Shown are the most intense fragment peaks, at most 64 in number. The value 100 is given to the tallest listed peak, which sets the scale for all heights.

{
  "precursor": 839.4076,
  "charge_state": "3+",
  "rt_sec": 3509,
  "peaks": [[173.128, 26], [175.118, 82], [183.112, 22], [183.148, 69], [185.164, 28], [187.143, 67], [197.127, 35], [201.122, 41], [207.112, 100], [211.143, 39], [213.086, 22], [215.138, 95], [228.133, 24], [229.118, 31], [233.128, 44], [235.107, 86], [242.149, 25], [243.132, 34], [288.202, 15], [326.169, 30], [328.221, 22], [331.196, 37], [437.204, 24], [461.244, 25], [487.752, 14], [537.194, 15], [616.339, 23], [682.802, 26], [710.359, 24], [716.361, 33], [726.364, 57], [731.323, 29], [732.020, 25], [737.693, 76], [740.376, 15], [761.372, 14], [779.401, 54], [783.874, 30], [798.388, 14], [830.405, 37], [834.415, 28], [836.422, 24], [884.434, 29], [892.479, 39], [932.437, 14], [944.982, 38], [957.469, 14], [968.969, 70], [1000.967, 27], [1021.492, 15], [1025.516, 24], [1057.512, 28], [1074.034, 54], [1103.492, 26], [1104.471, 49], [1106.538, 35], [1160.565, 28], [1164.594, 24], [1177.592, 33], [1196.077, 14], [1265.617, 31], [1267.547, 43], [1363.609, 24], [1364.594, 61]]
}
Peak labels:
175.118: y(1) +R
461.244: y(4) +TAN
487.752: y(8) 2+
1160.565: y(10) +AD
726.364: y(12) 2+ +KY
783.874: y(13) 2+ +D
1000.967: y(17) 2+
1057.512: y(18) 2+ +L
737.693: y(19) 3+ +P
761.372: y(20) 3+ +A
235.107: b(2) +SF
968.969: y(17)-CH4SO 2+
1025.516: y(18)-CH4SO 2+
207.112: a(2)
Match: SFAPLSM[+15.9949]SLDKYADELRDTANR 0.90
Precursor mass error: -0.1 ppm
Matched intensity: 29%
Cleavages seen: 10 of 21
From protein: fructose-bisphosphate aldolase (PTTT1_LOCUS32960, A0A8J9X6Q1)
Location: 38-59
Order taken from the database: S1-F2, S6-L9, K11-Y12, A13-D14, E15-D18, T19-N21

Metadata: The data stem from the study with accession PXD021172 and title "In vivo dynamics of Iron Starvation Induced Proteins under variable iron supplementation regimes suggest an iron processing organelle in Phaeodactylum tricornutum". Sample organism: Phaeodactylum tricornutum. Conditions of this sample: material: cells. The sample was digested using trypsin. Mass spectrometer used: Q Exactive Plus.